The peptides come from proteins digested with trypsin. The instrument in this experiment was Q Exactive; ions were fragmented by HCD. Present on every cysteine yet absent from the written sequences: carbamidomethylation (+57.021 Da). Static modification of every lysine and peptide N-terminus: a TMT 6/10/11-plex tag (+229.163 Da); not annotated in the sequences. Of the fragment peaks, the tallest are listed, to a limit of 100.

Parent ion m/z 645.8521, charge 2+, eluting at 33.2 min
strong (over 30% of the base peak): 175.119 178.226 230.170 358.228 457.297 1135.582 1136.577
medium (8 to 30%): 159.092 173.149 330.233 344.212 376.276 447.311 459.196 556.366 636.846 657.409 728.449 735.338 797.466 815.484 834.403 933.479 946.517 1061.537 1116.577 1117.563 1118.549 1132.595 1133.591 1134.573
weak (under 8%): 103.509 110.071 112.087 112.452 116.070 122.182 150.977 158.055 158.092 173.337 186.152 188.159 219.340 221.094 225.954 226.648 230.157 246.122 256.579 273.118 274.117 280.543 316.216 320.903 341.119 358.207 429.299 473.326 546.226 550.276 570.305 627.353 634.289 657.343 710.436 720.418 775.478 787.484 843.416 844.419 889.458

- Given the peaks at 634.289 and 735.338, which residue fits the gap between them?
  Between the peaks lies a gap of 101.049, matching threonine (T), for which the residue mass is 101.048.

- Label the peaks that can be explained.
  175.119	y1 +R
634.289	y5
735.338	y6 +T
834.403	y7 +V
933.479	y8 +V
358.228	b1 +Q
457.297	b2 +V
556.366	b3 +V
657.409	b4 +T
728.449	b5 +A
815.484	b6 +S
1116.577	b8 +WD
158.092	y1-NH3
273.118	y2-NH3
459.196	y3-NH3
546.226	y4-NH3
710.436	b5-H2O
797.466	b6-H2O
330.233	a1
429.299	a2
787.484	a6
636.846	parent-H2O²⁺
246.122	internal SW-CO
274.117	internal SW
112.087	imm. R-NH3
159.092	imm. W
230.170	whole tag

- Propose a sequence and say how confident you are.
  QVVTASWDR - 99%
Likely co-fragmented peptide: NPESWAK/2 at m/z 645.37, with y1 376.276, y2 447.311, b3 570.305, b4 657.343, b5 843.416, y6 946.517